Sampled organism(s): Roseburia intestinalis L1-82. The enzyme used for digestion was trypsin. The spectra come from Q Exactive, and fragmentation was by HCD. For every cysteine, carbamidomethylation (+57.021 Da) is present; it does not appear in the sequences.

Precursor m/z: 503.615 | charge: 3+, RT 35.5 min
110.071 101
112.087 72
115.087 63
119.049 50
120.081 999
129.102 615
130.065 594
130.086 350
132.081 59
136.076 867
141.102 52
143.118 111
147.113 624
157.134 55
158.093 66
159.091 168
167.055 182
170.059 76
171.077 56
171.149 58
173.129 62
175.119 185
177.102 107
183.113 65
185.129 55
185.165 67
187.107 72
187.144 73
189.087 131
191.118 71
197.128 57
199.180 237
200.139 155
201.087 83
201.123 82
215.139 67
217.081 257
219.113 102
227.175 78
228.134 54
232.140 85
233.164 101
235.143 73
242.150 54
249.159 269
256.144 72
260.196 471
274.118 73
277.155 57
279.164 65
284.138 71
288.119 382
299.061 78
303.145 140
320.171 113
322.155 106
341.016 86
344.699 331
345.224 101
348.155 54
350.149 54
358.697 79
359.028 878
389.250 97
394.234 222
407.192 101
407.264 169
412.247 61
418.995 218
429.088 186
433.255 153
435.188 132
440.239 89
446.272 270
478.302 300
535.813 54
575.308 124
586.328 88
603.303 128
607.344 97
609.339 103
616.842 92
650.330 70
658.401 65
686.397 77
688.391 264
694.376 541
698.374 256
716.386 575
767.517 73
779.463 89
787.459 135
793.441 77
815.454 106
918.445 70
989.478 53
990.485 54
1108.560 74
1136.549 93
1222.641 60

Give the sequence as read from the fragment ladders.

In neutral form, the 3+ precursor at m/z 503.615 has a mass of 1507.823 Da.

Starting from water plus a proton (19.018), the y series reads from the C-terminus:
y1 147.113: +128.095 = K
y2 260.196: +113.083 = L/I
y3 407.264: +147.068 = F
y4 478.302: +71.038 = A
y5 607.344: +129.042 = E
y6 694.376: +87.032 = S
y7 793.441: +99.065 = V
What is left from the last y ion to MH+: 715.39 = a gap that this step does not resolve

b-ion series, N-terminus onward, starting at 1.007 (a proton):
b2 277.155: +276.148 = a gap, perhaps L/I + Y
b3 433.255: +156.100 = R
b5 716.386: +283.131 = a gap, perhaps P + W
b6 815.454: +99.068 = V

Partial sequence: [276.148 Da]R[283.131 Da]VSEAFLK. Mass does not tell L from I, so L stands for either.

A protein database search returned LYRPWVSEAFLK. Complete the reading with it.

276.148: LY, 276.147 by calculation
283.131: PW, 283.132 by calculation
Total: 1507.819 Da calculated, 1507.823 Da from the precursor.

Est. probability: 99%
Fragment annotation:
112.087: immonium R-NH3
120.081: immonium F
129.102: y1-H2O+
130.086: y1-NH3+
136.076: immonium Y
147.113: y1+
159.091: immonium W
249.159: a2+
260.196: y2+
277.155: b2+
288.119: int. SEA
348.155: int. EAF
358.697: b5++
407.264: y3+
433.255: b3+
435.188: int. SEAF
440.239: int. RPW
478.302: y4+
603.303: int. YRPW
607.344: y5+
616.842: y10++
688.391: a5+
694.376: y6+
698.374: y11++
716.386: b5+
787.459: a6+
793.441: y7+
815.454: b6+